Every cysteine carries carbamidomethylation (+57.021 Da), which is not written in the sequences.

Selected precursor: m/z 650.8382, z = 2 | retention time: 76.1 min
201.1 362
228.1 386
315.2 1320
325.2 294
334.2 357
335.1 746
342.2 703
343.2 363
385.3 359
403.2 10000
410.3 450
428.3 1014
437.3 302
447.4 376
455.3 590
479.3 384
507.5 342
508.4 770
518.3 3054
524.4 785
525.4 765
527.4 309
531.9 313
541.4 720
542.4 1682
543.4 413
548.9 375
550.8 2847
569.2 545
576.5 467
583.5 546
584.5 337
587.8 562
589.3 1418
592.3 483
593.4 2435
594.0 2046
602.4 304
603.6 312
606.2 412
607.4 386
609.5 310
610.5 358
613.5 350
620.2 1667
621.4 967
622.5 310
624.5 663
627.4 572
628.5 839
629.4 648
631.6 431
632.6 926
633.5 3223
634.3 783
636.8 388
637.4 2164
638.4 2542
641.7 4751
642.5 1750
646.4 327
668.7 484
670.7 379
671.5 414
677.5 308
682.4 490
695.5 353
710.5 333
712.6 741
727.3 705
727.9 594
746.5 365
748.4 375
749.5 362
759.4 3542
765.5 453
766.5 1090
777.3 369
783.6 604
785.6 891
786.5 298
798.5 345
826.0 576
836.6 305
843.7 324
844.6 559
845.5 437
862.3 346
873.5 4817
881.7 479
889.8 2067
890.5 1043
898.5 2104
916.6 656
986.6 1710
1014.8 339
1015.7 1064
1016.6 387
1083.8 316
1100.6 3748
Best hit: TVNLNIGADPMR
Conf.: 0.99
Modifications: none; Molecular formula: C54H93N17O18S; Error: +1.0 ppm; Explained intensity: 54%; Bonds covered: 8 of 11; Protein's organism: Bacillus subtilis
Fragment matches: y3 at 403.2, y4 at 518.3, y5 at 589.3, y6 at 646.4, y7 at 759.4, y8 at 873.5, y9 at 986.6, y10 at 1100.6, y10²⁺ at 550.8, b2 at 201.1, b3 at 315.2, b4 at 428.3, b5 at 542.4, b7 at 712.6, b8 at 783.6, b9 at 898.5, y3-H2O at 385.3, b4-H2O at 410.3, b5-H2O at 524.4, b6-H2O at 637.4, b6-NH3 at 638.4, b7-NH3 at 695.5, b8-H2O at 765.5, b8-NH3 at 766.5, a6 at 627.4, parent-H2O²⁺ at 641.7, b5 13C at 543.4

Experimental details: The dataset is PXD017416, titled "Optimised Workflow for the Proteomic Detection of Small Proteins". Taxonomy: Bacillus subtilis subsp. subtilis str. 168. Recorded for this sample: strain: 168 trp+; material: cells; extract: trypsin digest; method: LTQ Orbitrap Elite, CID. Digestion protease: trypsin. MS2 fragmentation method: CID. Fragments were measured at unit resolution, so match them within 0.5 m/z.